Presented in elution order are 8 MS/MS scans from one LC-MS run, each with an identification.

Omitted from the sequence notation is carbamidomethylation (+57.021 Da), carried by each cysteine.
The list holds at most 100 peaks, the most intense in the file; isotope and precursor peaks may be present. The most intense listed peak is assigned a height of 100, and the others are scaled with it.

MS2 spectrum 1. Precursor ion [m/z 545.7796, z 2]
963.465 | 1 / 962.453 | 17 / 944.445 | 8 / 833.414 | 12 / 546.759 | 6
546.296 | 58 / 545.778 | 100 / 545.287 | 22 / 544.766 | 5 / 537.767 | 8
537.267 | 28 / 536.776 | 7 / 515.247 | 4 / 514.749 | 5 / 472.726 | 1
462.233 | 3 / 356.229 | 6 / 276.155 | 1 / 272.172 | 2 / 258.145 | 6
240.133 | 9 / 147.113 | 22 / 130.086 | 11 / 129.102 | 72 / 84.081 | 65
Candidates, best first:
- KENKEWEK: 99%
Error: -0.8 ppm
Share of listed intensity explained: 78%
Bonds covered: 5 of 7
Peak identities:
147.113 → y1
276.155 → y2
462.233 → y3
833.414 → y6
962.453 → y7
258.145 → b2
944.445 → b7
472.726 → b7^2
129.102 → y1-H2O
130.086 → y1-NH3
240.133 → b2-H2O
536.776 → prec-H2O^2
537.267 → prec-NH3^2
545.778 → prec^2
84.081 → immonium K-NH3
537.767 → prec-NH3^2+i
963.465 → y7+i

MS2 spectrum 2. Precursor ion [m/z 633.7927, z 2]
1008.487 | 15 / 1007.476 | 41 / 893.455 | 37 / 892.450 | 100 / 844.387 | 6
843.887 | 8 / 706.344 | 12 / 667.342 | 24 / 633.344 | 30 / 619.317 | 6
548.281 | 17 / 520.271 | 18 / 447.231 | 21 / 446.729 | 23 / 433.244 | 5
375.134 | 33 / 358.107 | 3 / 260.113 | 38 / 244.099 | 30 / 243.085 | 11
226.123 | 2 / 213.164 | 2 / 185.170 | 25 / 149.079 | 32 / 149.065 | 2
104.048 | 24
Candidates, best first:
- MQDPQFSGQTK: 99%
Error: -0.1 ppm
Share of listed intensity explained: 53%
Bonds covered: 5 of 10
Peak identities:
433.244 → y4
520.271 → y5
667.342 → y6
892.450 → y8
446.729 → y8^2
1007.476 → y9
375.134 → b3
358.107 → b3-NH3
893.455 → y8+i
1008.487 → y9+i
Likely also present: VLGQLHGGPSSCSATGTNR, 3+, precursor 633.64. Ions: y4 447.231, y5 548.281, y6 619.317, y7 706.344

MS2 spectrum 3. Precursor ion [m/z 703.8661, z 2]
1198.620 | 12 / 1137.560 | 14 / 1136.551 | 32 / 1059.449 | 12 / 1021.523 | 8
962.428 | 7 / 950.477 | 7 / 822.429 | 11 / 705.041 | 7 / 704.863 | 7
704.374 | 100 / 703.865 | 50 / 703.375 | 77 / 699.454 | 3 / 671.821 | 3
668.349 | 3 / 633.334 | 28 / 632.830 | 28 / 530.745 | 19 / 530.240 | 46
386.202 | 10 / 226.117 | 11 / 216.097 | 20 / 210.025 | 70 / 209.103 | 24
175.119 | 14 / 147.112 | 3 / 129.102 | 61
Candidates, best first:
- AAKDAQYELIER: 99%
Error: -1.8 ppm
Share of listed intensity explained: 30%
Bonds covered: 7 of 11
Peak identities:
175.119 → y1
822.429 → y6
950.477 → y7
1021.523 → y8
1136.551 → y9
632.830 → y10^2
668.349 → y11^2
386.202 → b4
703.865 → prec^2
633.334 → y10^2+i
1137.560 → y9+i

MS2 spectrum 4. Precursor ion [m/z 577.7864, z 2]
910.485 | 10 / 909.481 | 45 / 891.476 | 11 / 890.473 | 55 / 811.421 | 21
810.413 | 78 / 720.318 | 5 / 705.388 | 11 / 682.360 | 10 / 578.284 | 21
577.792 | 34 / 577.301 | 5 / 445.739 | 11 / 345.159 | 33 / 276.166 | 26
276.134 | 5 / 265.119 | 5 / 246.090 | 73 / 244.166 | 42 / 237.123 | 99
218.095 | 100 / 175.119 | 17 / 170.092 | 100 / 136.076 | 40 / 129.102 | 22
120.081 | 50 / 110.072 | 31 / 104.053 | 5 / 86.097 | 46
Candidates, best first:
- NMVGAFYQPK: 90%
Error: -0.7 ppm
Share of listed intensity explained: 53%
Bonds covered: 4 of 9
Peak identities:
244.166 → y2
682.360 → y5
810.413 → y7
909.481 → y8
246.090 → b2
345.159 → b3
129.102 → y1-H2O
218.095 → a2
276.134 → internal GAF
104.053 → immonium M
120.081 → immonium F
136.076 → immonium Y
811.421 → y7+i
910.485 → y8+i

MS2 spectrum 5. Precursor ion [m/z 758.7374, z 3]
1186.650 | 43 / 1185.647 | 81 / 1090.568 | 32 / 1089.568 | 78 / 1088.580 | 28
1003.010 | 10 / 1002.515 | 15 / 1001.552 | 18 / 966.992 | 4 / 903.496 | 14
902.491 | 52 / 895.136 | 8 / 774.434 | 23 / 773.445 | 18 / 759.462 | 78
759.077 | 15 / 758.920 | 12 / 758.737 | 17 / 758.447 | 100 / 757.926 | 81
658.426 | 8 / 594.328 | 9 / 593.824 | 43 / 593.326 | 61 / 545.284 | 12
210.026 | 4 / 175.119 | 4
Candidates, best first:
- RFQKVDVSEPSVEDTVGILR: 90%
Error: -4.9 ppm
Share of listed intensity explained: 64%
Bonds covered: 8 of 19
Peak identities:
175.119 → y1
658.426 → y6
773.445 → y7
902.491 → y8
1001.552 → y9
1088.580 → y10
1185.647 → y11
593.326 → y11^2
774.434 → b6
1089.568 → b9
545.284 → b9^2
758.737 → prec^3
593.824 → y11^2+i
594.328 → y11^2+2i
759.077 → prec^3+i
903.496 → y8+i
1090.568 → b9+i
1186.650 → y11+i

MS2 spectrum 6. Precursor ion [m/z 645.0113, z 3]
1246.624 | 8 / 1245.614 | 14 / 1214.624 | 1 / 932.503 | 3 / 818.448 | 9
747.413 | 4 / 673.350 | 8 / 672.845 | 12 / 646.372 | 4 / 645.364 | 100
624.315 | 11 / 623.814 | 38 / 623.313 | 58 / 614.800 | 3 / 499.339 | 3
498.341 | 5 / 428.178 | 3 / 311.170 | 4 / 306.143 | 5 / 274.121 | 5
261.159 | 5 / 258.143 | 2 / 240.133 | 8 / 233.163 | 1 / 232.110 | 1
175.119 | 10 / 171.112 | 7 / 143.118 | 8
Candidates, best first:
- GLSAFLVPTDNPGFKVDR: 90%
Error: +0.8 ppm
Share of listed intensity explained: 63%
Bonds covered: 6 of 17
Peak identities:
175.119 → y1
818.448 → y7
1245.614 → y11
623.313 → y11^2
672.845 → y12^2
171.112 → b2
258.143 → b3
614.800 → y11-NH3^2
240.133 → b3-H2O
311.170 → b4-H2O
143.118 → a2
233.163 → internal FL-CO
261.159 → internal FL
306.143 → internal SAF
428.178 → internal PTDN
623.814 → y11^2+i
624.315 → y11^2+2i
673.350 → y12^2+i
1246.624 → y11+i

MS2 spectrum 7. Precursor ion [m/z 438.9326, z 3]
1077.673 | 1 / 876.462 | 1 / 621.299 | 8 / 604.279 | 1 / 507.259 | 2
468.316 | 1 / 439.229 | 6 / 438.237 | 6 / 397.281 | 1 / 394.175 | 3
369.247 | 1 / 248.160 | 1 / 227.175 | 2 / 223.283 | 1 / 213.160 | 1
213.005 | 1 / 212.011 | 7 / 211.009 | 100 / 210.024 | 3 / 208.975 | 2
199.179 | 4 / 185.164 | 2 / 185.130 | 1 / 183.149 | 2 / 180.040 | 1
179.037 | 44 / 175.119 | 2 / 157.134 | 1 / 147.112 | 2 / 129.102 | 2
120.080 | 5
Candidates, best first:
- LLVLAALNLCSK: 90%
Error: +1.4 ppm
Share of listed intensity explained: 12%
Bonds covered: 6 of 11
Peak identities:
147.112 → y1
394.175 → y3
507.259 → y4
621.299 → y5
876.462 → y8
227.175 → b2
129.102 → y1-H2O
604.279 → y5-NH3
199.179 → a2

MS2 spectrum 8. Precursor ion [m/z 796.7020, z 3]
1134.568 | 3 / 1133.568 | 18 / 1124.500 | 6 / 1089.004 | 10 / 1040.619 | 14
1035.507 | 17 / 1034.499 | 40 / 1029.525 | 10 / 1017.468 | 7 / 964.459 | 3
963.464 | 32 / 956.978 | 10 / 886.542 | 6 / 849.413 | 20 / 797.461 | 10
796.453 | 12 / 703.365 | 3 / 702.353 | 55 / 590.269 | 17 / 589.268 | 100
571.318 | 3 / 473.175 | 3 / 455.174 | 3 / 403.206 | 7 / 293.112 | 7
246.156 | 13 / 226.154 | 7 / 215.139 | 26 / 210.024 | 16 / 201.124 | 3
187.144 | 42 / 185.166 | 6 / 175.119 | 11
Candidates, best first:
- TLYEEPCNTFVANFIGENNR: 90%
Error: -0.4 ppm
Share of listed intensity explained: 75%
Bonds covered: 9 of 19
Peak identities:
175.119 → y1
403.206 → y3
589.268 → y5
702.353 → y6
849.413 → y7
963.464 → y8
1034.499 → y9
1133.568 → y10
215.139 → b2
1017.468 → y9-NH3
187.144 → a2
293.112 → internal YE
590.269 → y5+i
1035.507 → y9+i
1134.568 → y10+i

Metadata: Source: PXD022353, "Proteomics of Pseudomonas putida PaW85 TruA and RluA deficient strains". The origin of the sample is Pseudomonas putida KT2440. Digestion: trypsin. Instrument: LTQ Orbitrap XL.